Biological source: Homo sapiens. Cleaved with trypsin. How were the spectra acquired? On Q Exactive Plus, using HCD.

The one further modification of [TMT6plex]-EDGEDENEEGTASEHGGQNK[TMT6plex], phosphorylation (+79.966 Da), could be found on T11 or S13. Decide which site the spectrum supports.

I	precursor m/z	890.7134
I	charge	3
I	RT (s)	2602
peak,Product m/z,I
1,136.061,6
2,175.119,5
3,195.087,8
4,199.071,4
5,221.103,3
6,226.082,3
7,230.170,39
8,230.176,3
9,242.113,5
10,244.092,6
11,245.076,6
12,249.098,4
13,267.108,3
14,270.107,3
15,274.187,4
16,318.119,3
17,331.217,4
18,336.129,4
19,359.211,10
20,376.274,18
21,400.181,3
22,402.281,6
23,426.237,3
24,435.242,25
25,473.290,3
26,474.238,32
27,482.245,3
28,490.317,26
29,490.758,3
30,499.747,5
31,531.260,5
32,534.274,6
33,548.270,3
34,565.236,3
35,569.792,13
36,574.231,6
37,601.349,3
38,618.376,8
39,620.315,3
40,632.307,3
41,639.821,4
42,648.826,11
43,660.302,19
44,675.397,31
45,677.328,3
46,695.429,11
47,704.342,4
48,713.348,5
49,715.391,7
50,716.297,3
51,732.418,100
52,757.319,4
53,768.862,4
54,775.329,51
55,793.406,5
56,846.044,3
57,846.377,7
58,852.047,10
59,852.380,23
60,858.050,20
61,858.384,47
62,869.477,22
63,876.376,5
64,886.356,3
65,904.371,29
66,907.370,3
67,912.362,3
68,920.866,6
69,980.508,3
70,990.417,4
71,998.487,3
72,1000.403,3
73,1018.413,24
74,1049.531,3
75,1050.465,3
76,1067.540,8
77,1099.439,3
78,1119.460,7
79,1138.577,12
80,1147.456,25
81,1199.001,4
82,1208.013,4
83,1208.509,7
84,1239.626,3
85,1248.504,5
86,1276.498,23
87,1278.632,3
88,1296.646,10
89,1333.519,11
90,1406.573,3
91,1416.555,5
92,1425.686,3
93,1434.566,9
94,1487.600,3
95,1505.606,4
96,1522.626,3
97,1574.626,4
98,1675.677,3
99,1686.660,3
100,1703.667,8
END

The site that agrees with b11+ at 1434.566 and b12+ at 1505.606 is S13 and not T11. The position is S13, as in [TMT6plex]-EDGEDENEEGTAS[Phospho]EHGGQNK[TMT6plex].

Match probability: 99%
Assignments: 195.087 (HG internal), 226.082 (EN-H2O internal), 230.170 (tag ion), 244.092 (EN internal), 245.076 (ED internal), 249.098 (EH-H2O internal), 267.108 (EH internal), 331.217 (a1+), 359.211 (b1+), 376.274 (y1+), 435.242 (y6++), 473.290 (y2-NH3+), 474.238 (b2+), 490.317 (y2+), 490.758 (y7-H2O++), 531.260 (b3+), 534.274 (y8-H3PO4++), 569.792 (y9-H3PO4++), 601.349 (y3-NH3+), 618.376 (y3+), 620.315 (y10-H3PO4++), 632.307 (a4+), 648.826 (y11-H3PO4++), 660.302 (b4+), 675.397 (y4+), 713.348 (y12-H3PO4++), 715.391 (y5-NH3+), 732.418 (y5+), 757.319 (b5-H2O+), 775.329 (b5+), 858.050 (prec-H3PO4+++), 858.384 (prec-H3PO4+++ 13C), 869.477 (y6+), 876.376 (a6+), 886.356 (b6-H2O+), 904.371 (b6+), 920.866 (b15-H3PO4++), 980.508 (y7-H2O+), 990.417 (a7+), 1000.403 (b7-H2O+), 1018.413 (b7+), 1067.540 (y8-H3PO4+), 1119.460 (a8+), 1138.577 (y9-H3PO4+), 1147.456 (b8+), 1239.626 (y10-H3PO4+), 1248.504 (a9+), 1276.498 (b9+), 1296.646 (y11-H3PO4+), 1333.519 (b10+), 1406.573 (a11+), 1416.555 (b11-H2O+), 1425.686 (y12-H3PO4+), 1434.566 (b11+), 1487.600 (b12-H2O+), 1505.606 (b12+), 1574.626 (b13-H3PO4+), 1703.667 (b14-H3PO4+)